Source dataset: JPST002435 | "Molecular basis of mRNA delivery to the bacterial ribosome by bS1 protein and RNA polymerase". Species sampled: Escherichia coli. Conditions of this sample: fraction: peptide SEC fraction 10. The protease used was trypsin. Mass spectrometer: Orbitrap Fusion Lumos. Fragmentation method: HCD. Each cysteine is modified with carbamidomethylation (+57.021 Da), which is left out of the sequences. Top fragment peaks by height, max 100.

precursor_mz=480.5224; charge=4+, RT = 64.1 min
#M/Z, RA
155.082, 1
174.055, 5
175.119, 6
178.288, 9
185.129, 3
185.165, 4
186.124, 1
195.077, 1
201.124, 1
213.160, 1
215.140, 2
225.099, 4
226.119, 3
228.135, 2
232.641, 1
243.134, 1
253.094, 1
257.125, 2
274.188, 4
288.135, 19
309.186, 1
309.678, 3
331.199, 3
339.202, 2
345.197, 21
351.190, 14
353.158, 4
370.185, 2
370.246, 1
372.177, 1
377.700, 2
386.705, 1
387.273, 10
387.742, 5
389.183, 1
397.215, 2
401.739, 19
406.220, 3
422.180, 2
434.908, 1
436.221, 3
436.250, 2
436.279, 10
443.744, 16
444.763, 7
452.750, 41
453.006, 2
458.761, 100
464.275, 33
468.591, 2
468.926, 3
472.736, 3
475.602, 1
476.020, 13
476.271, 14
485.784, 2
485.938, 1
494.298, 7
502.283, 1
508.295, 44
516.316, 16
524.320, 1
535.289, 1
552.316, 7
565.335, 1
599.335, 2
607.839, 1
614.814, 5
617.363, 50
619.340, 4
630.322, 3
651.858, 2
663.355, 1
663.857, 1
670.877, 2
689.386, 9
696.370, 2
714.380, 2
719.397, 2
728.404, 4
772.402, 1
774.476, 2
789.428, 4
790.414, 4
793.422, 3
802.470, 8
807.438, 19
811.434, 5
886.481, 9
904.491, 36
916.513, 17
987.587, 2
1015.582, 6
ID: RGHIPGALNVPW(kyn)TELVR (prob. 0.90)
Mods: oxidation to kynurenine on W12
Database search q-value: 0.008
Precursor neutral mass: 1918.060 Da
Residues the ladder does not order: R1-H3, P5-G6
Fragment assignments: internal PG at 155.082, y(1) at 175.119, internal AL at 185.129, internal LV-CO at 185.165, internal LV at 213.160, internal EL-CO at 215.140, internal PGA at 226.119, internal LN at 228.135, b(4)^2 at 232.641, internal EL at 243.134, y(2) at 274.188, internal PW(kyn) at 288.135, y(5)^2 at 309.186, b(6)^2 at 309.678, b(10)^3 at 339.202, b(7)^2 at 345.197, b(3) at 351.190, y(3)-NH3 at 370.246, y(3) at 387.273, internal PW(kyn)T at 389.183, b(8)^2 at 401.739, b(12)^3 at 434.908, a(4) at 436.279, y(7)-H2O^2 at 443.744, y(7)^2 at 452.750, b(9)^2 at 458.761, b(4) at 464.275, b(13)^3 at 468.591, b(13)^3 isotope at 468.926, precursor-H2O^4 at 476.020, precursor-NH3^4 at 476.271, y(8)^2 at 502.283, b(10)^2 at 508.295, y(4) at 516.316, internal PGALNV at 552.316, y(5) at 617.363, b(12)^2 at 651.858, y(12)-H2O^2 at 670.877, b(7) at 689.386, y(13)-H2O^2 at 719.397, y(13)^2 at 728.404, a(8) at 774.476, y(6)-H2O at 789.428, y(6)-NH3 at 790.414, b(8) at 802.470, y(6) at 807.438, y(7)-H2O at 886.481, y(7) at 904.491, b(9) at 916.513, a(10) at 987.587, b(10) at 1015.582